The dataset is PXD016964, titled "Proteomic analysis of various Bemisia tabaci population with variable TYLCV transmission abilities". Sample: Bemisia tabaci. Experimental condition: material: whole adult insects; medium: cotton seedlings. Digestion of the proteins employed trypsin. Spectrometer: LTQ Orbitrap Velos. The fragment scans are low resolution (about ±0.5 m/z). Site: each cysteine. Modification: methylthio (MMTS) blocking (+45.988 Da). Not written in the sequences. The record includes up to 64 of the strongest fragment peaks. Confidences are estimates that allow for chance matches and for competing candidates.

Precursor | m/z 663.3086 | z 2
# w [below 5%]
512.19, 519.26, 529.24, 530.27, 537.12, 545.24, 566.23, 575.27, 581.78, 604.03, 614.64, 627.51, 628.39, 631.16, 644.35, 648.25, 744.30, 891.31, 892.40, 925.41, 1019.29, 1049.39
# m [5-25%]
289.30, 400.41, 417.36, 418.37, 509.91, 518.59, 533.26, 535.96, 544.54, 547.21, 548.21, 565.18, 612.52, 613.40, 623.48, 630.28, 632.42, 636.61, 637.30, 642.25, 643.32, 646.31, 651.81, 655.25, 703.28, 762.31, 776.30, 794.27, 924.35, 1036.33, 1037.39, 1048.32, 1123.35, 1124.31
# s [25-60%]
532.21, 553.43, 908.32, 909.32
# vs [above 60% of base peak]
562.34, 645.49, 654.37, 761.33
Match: TTSQFTQDQNR (confident)
Molecular formula: C53H84N18O22
Calculated monoisotopic mass: 1324.6008 Da
From protein: Laminin subunit beta-1 (BEMITA_LOCUS3707, A0A9P0A4Y7)
Taxon: Bemisia tabaci
Residues the ladder does not order: T6-Q7, N10-R11
Assigned peaks: y3 = 417.36, y4 = 532.21, y6 = 761.33, y7 = 908.32, y8 = 1036.33, y9++ = 562.34, b5 = 565.18, b7 = 794.27, b9 = 1037.39, y5-H2O = 642.25, y6-NH3 = 744.30, y8-H2O++ = 509.91, y9-H2O++ = 553.43, b5-H2O = 547.21, b6-H2O = 648.25, b7-H2O = 776.30, y9 or a10 = 1123.35, parent-H2O++ = 654.37, y4 isotope = 533.26, b5 isotope = 566.23, y6 isotope = 762.31